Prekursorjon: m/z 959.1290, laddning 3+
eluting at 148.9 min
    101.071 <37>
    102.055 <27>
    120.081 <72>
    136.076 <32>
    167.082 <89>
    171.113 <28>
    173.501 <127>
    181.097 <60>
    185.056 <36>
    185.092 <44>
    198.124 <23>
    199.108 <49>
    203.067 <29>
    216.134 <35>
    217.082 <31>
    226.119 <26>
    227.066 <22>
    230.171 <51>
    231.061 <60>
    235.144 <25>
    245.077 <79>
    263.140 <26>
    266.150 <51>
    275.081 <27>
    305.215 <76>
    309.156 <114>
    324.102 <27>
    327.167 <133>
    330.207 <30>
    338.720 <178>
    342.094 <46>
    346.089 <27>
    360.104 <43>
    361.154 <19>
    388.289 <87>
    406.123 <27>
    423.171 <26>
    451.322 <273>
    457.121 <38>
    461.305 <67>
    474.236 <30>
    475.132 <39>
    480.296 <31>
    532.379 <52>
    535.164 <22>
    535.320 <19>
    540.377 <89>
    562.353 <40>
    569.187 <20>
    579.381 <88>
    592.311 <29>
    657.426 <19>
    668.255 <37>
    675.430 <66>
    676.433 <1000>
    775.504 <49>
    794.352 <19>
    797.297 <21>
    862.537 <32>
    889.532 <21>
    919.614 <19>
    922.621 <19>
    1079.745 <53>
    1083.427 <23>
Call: VYC[Carbamidomethyl]NMETGQTC[Carbamidomethyl]VFPTQPSVPQK[TMTpro] (prob. 99%)
Chemical formula: C118[13C]7H196N30[15N]2O39S3; Calculated monoisotopic mass: 2874.3675 Da; Error: -0.8 ppm; Matched intensity: 70%; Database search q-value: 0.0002; Protein match: Collagen alpha-1(I) chain (Col1a1, P11087); Protein positions: 1278-1299; Taxon: Mus musculus; Order not fixed by the main ion series: V1-Y2, N4-M5, T7-Q9, T10-Q16
Peak labels:
immonium Q: 101.07
immonium E: 102.06
immonium F: 120.08
immonium Y: 136.08
int(PS-H2O): 167.08
int(PT-CO): 171.11
int(PT-H2O): 181.10
int(PS): 185.09
int(QP-CO): 198.12
int(PT): 199.11
int(QP): 226.12
a2: 235.14
b2: 263.14
int(C[Carbamidomethyl]N): 275.08
whole tag: 305.22
int(PTQ-H2O): 309.16
int(YC[Carbamidomethyl]): 324.10
int(PTQ): 327.17
y3-NH3²⁺: 330.21
y3²⁺: 338.72
int(TC[Carbamidomethyl]V): 361.15
int(C[Carbamidomethyl]NM): 406.12
b3: 423.17
y1: 451.32
int(FPTQ): 474.24
y6²⁺: 480.30
int(C[Carbamidomethyl]NME): 535.16
y7-H2O²⁺: 535.32
y2-NH3: 562.35
int(YC[Carbamidomethyl]NM): 569.19
y2: 579.38
b5: 668.26
y3: 676.43
y4: 775.50
b6: 797.30
y5: 862.54
b9: 1083.43

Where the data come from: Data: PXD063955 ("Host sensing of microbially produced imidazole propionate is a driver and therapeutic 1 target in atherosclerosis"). Origin (species): Mus musculus. Protease for the digest: trypsin. Recorded with HCD fragmentation (instrument: Orbitrap Fusion).